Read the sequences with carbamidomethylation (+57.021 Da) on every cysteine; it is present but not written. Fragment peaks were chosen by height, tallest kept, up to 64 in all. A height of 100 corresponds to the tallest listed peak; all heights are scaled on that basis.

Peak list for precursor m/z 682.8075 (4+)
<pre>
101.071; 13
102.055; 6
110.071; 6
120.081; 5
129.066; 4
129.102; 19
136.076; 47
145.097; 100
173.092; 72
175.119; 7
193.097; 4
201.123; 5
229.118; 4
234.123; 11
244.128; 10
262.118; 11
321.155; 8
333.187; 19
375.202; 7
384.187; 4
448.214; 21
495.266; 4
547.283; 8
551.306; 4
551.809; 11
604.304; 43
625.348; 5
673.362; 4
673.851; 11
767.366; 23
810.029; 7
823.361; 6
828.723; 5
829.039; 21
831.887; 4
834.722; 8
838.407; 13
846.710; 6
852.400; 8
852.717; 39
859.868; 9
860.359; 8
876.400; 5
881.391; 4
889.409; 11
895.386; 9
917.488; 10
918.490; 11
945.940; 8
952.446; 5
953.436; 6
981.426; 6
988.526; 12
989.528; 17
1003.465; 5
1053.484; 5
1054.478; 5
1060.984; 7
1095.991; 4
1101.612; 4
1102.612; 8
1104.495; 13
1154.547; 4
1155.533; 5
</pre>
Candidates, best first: {"TAAGGYSDDIN[Deamidated]KQHDTTNAYGVDTGR": 0.55, "TAAGGYSDDINKQHDTTN[Deamidated]AYGVDTGR": 0.35, "TAAGGYSDDINKQ[Deamidated]HDTTNAYGVDTGR": 0.05}
The peaks do not settle the modification site.
Peaks accounted for for the leading candidate: 101.071 imm. Q; 110.071 imm. H; 129.066 AG internal; 136.076 imm. Y; 145.097 a2; 173.092 b2; 175.119 y1; 201.123 DI-28 internal; 229.118 DI internal; 244.128 b3; 333.187 y3; 384.187 y7(2+); 448.214 y4; 547.283 y5; 604.304 y6; 767.366 y7; 810.029 y22(3+); 829.039 y23(3+); 831.887 y15(2+); 838.407 y8; 852.717 y24(3+); 876.400 y25(3+); 889.409 y16(2+); 945.940 y17(2+); 952.446 y9; 981.426 b19(2+); 1003.465 y18(2+); 1053.484 y10; 1060.984 y19(2+); 1095.991 y20-17(2+); 1104.495 y20(2+); 1154.547 y11

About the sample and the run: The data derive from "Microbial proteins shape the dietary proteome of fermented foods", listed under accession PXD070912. Recorded for this sample: material: tempeh; extract: SDS lysate, S-Trap tryptic peptides. Protease: trypsin. Acquisition details: instrument Orbitrap Exploris 480, fragmentation HCD.